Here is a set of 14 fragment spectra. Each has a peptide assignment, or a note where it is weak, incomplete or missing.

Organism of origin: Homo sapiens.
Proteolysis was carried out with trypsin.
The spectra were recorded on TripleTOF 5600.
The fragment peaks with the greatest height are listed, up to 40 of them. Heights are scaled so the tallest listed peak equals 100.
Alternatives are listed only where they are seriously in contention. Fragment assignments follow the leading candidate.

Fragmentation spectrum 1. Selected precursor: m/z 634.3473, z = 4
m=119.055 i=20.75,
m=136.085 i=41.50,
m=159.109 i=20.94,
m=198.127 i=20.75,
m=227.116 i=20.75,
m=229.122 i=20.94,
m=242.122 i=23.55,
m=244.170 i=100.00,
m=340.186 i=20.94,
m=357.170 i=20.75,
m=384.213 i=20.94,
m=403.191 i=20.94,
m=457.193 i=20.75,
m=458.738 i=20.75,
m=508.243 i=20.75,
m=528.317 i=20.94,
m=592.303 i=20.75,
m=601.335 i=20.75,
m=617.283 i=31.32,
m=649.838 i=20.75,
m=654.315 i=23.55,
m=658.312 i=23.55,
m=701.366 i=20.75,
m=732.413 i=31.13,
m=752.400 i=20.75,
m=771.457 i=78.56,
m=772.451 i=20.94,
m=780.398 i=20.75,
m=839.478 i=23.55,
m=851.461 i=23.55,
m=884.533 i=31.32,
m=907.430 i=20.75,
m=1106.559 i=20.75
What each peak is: no assignments
Hits: unassigned

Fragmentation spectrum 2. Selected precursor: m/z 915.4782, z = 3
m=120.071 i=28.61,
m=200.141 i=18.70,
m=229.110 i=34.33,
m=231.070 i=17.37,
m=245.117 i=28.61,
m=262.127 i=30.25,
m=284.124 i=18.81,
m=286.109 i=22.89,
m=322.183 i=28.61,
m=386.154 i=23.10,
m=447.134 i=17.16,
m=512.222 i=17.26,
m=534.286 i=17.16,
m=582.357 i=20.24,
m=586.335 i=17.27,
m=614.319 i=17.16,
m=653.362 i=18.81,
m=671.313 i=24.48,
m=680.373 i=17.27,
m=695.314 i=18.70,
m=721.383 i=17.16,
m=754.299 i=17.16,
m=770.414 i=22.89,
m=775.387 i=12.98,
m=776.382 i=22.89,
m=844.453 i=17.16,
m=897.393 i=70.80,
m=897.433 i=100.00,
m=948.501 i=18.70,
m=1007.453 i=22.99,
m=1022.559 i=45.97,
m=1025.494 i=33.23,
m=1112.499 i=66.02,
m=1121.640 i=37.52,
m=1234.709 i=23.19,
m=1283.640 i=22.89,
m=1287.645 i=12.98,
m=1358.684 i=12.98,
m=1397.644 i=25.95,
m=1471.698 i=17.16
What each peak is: 322.183 y2; 671.313 y5; 897.393 y7; 1112.499 y9; 1397.644 y12; 680.373 b6; 1022.559 b9; 1121.640 b10; 1234.709 b11; 1007.453 y8-H2O
Hits:
1. LQTTVHTLQVIIDGLSQPESFDFR, probable, 90%
Formula: C123H194N32O39 | Intensity explained: 34% | Bond coverage: 9 of 23 | Species: Homo sapiens

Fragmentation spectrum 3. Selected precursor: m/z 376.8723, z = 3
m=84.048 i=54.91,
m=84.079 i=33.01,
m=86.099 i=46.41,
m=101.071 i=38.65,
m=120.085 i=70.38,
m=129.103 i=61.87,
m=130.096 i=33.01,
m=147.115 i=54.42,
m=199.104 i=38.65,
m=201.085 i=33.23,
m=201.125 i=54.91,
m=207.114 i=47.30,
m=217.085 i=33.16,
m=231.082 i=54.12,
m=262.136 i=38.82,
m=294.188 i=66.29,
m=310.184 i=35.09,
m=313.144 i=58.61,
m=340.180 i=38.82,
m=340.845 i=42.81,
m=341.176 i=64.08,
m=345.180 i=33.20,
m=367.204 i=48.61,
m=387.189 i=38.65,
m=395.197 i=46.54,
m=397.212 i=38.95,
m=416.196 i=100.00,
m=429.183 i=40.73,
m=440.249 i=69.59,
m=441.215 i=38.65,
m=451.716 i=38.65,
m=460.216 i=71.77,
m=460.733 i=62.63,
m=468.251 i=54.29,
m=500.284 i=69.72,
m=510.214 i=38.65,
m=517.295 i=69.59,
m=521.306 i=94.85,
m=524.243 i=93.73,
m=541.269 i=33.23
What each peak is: no assignments
Hits: unidentified

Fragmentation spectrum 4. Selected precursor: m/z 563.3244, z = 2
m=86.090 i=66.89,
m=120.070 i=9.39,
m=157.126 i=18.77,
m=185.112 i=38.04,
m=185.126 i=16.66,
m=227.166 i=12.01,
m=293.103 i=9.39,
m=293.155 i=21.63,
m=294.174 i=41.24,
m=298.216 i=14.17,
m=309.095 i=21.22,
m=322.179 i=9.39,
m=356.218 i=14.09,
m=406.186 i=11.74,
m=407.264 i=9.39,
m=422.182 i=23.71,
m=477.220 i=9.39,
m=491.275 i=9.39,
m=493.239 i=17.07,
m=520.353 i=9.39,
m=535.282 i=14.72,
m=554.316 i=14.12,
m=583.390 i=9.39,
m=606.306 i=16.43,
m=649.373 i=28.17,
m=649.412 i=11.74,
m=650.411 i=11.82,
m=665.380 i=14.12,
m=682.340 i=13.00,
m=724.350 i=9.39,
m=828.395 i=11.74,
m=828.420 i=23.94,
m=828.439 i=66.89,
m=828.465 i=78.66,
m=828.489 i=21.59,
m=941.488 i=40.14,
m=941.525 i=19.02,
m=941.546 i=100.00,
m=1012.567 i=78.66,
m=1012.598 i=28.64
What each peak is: 407.264 y3; 941.525 y8; 1012.567 y9; 185.126 b2; 554.316 precursor-H2O^2
Hits:
1. IAPGHSRFLK, uncertain, 45%
2. something else, uncertain, 55%

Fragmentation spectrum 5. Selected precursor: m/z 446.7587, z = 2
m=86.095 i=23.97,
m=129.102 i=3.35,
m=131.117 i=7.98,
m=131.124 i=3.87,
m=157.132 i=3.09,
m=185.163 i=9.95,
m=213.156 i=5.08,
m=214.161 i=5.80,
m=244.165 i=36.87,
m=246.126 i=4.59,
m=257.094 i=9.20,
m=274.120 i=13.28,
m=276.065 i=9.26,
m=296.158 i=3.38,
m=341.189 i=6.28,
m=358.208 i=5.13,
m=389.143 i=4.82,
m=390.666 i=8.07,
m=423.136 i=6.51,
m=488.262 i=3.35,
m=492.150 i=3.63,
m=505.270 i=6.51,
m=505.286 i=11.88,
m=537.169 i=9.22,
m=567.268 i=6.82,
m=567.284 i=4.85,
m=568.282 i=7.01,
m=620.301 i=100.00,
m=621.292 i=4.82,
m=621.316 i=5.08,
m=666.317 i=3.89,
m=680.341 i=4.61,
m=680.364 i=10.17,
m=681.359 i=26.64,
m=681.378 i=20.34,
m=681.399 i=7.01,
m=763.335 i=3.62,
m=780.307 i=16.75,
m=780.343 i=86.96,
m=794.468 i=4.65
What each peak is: no assignments
Hits: none found

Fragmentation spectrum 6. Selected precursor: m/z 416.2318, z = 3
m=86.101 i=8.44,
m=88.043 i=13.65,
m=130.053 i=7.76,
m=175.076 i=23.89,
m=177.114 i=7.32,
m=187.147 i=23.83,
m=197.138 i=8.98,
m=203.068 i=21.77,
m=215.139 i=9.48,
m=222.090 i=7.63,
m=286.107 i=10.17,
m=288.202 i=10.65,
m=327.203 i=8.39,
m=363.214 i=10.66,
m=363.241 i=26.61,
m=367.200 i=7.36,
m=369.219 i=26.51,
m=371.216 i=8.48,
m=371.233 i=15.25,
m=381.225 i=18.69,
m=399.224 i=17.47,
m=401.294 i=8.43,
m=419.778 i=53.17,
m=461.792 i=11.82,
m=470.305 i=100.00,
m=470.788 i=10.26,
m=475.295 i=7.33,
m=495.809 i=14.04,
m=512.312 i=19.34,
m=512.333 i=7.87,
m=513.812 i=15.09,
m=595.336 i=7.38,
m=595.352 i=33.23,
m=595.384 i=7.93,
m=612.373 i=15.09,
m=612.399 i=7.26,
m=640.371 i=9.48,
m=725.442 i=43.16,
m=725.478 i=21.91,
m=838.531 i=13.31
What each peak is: 288.202 y2; 612.373 y5; 725.478 y6; 363.241 y6^2; 595.352 y5-NH3
Hits:
1. LYMNLQPVLR, outside chance, 35%
2. something else, favoured, 65%

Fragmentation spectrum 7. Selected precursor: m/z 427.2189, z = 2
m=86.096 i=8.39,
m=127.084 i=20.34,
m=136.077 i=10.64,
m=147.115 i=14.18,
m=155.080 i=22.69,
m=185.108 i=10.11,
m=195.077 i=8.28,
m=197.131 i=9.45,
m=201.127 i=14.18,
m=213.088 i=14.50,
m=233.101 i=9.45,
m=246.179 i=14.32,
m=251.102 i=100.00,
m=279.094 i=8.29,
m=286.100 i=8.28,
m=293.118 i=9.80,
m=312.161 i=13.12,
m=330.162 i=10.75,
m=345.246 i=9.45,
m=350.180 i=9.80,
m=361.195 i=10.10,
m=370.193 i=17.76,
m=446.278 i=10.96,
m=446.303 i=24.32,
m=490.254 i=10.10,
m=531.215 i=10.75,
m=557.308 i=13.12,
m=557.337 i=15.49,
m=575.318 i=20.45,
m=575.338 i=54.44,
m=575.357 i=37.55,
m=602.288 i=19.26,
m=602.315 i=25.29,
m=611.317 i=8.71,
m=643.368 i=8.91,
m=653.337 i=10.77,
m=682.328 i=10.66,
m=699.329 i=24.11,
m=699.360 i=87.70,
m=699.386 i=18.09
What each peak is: 147.115 y1; 246.179 y2; 345.246 y3; 446.303 y4; 575.338 y5; 279.094 b2; 557.337 y5-H2O; 361.195 y6-NH3^2; 251.102 a2; 330.162 int. ETV; 136.077 immonium Y
Hits:
1. DYETVVK, favoured, 75%
2. something else, outside chance, 25%

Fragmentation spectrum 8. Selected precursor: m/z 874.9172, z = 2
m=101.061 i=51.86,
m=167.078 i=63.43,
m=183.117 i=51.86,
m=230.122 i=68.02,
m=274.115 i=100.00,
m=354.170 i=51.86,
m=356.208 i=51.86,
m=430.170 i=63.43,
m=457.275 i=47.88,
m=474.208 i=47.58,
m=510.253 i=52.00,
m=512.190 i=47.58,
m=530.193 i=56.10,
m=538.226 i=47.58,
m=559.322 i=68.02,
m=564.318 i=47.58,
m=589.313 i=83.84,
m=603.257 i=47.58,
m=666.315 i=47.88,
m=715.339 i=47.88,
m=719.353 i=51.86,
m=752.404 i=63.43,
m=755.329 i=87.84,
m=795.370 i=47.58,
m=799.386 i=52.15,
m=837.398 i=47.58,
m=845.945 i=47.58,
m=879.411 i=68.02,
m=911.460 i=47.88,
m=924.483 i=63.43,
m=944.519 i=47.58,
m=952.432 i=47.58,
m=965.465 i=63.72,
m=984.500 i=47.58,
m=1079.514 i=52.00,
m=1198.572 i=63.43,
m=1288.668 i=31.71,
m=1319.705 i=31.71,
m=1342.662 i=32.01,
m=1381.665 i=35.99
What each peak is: no assignments
Hits: no peptide assigned

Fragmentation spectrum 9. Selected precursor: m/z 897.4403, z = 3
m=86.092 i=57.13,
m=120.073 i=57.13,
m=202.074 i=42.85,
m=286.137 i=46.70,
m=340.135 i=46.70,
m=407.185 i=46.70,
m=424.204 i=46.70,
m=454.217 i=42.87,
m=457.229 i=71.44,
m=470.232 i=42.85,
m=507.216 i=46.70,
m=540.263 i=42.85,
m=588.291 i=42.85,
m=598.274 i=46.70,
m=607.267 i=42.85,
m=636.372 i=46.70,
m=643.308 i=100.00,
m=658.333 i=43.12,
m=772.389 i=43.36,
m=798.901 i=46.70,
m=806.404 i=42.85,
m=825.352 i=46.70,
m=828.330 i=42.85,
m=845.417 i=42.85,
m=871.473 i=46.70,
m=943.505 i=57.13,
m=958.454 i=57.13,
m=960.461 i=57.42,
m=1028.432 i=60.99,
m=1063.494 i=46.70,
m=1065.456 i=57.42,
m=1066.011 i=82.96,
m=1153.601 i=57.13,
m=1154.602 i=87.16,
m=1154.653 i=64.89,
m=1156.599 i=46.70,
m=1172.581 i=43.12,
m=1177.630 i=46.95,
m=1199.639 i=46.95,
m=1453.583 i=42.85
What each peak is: no assignments
Hits: no peptide assigned

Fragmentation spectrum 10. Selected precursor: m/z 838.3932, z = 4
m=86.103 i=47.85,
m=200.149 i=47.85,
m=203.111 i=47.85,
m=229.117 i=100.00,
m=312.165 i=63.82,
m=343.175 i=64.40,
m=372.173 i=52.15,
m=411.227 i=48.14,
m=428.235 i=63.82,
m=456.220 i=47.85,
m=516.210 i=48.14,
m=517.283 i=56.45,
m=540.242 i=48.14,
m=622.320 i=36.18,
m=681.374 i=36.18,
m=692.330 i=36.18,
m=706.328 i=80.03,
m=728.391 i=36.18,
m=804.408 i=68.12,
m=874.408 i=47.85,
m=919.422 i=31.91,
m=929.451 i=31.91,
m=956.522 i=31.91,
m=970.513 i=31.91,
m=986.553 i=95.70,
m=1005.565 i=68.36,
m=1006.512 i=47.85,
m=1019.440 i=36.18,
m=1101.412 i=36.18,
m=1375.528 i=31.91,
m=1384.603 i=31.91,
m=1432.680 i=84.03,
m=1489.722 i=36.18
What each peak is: no assignments
Hits: unidentified

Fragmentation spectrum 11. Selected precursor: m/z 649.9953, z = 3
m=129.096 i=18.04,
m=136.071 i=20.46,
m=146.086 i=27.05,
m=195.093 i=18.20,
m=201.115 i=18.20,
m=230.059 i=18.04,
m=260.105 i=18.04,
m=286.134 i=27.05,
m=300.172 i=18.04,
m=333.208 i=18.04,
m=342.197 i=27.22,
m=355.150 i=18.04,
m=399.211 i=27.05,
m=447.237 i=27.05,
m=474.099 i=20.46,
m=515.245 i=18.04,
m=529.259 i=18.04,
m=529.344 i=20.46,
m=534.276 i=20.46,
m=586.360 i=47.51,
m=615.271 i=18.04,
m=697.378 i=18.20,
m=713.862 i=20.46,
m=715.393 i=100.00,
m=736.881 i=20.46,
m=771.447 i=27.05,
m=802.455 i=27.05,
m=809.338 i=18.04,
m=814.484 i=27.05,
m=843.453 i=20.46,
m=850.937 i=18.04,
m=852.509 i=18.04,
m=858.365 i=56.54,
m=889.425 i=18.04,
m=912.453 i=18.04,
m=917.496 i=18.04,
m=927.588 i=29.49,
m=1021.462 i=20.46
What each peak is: 529.344 y5; 586.360 y6; 814.484 y8; 858.365 b8
Hits:
1. LPDDC[Carbamidomethyl]TVGYIVEGLLGAR, uncertain, 60%
2. something else, uncertain, 40%

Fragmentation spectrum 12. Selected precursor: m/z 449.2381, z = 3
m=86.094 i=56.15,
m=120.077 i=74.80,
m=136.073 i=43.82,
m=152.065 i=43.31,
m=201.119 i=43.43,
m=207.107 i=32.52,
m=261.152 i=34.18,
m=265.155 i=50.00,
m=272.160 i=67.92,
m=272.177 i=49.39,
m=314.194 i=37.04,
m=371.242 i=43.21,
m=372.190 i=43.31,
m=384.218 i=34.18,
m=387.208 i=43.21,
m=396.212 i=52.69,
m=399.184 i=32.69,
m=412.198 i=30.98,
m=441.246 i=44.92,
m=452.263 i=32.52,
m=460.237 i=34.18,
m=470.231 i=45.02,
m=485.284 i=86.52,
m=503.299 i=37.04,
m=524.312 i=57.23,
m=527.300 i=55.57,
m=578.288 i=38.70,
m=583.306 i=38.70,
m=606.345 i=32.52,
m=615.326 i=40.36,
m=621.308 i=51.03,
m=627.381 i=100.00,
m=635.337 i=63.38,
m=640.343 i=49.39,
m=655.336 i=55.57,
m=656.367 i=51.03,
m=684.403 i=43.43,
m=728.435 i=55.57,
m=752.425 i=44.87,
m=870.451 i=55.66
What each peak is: no assignments
Hits: no reliable match

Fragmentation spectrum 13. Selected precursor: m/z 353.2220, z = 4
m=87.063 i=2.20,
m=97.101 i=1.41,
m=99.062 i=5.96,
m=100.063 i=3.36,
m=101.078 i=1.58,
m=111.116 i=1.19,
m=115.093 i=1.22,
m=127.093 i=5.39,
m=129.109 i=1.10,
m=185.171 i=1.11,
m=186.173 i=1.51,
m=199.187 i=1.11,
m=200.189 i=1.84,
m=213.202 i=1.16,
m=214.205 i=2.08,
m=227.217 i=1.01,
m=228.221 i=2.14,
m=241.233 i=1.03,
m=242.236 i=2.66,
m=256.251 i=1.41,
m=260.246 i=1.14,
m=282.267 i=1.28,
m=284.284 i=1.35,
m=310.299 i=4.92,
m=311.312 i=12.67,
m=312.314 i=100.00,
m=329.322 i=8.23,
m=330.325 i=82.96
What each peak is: no assignments
Hits: none found

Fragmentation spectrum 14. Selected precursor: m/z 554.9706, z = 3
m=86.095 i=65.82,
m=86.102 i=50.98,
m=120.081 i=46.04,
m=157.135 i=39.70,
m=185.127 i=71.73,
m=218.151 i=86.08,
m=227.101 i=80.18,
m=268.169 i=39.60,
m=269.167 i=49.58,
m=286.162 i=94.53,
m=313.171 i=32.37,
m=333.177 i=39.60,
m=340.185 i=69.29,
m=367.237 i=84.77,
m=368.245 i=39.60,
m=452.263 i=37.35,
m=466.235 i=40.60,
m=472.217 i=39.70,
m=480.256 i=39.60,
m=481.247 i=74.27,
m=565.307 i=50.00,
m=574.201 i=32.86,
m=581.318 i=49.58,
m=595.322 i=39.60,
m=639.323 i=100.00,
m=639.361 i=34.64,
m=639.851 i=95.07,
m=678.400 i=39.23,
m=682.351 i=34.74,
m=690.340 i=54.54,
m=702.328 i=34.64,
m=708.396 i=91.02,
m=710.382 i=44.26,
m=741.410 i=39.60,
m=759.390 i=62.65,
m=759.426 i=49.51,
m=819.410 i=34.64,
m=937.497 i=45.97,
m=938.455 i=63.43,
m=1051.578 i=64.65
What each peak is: no assignments
Hits: unidentified